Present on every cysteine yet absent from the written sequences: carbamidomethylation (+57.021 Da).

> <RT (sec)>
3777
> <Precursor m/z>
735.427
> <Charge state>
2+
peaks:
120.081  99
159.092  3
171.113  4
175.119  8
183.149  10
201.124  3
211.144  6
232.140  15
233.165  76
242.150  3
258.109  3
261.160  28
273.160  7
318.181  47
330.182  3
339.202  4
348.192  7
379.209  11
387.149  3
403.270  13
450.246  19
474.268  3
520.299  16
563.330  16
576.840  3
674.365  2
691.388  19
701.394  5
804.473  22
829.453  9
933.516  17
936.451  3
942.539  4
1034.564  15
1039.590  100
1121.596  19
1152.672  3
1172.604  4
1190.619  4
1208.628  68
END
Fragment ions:
* 1039.590 = y9
* 120.081 = F immonium
* 318.181 = b3
* 520.299 = y9++
* 232.140 = y2
* 183.149 = int. IP-CO
* 829.453 = y7
* 175.119 = y1
* 211.144 = int. IP
* 701.394 = y6
* 942.539 = y8
* 171.113 = b2
* 339.202 = int. PIQ
* 474.268 = y4
* 242.150 = int. IQ
* 576.840 = y10++
* 1152.672 = y10
Hits: {"LGFIPIQNIIEGR": "99%"}
Mods: none; Formula: C68H112N18O18; Monoisotopic mass: 1468.8402 Da; Share of listed intensity explained: 48%; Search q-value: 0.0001; Taxon: Synechocystis sp.; Precursor neutral mass: 1468.839 Da; Order taken from the database: L1-G2, N8-I9, I10-E11
Probably mixed in: FLSSTELQIAFGR, 2+, precursor 734.89. Ions: b2 261.160, b3 348.192, y3 379.209, y4 450.246, y5 563.330, y6 691.388, y7 804.473, y8 933.516, y9 1034.564, y10 1121.596, y11 1208.628

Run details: This one is from Synechocystis sp. PCC 6803 substr. GT-I. Sample conditions: strain: PCC 6803 substrain GT-I; material: cells; medium: BG-11; setting: turbidostat photobioreactor, artificial day-night light regime, 7% CO2. Proteins were cut into peptides with trypsin. The mass spectrometer used was Q Exactive HF, with HCD as the fragmentation method.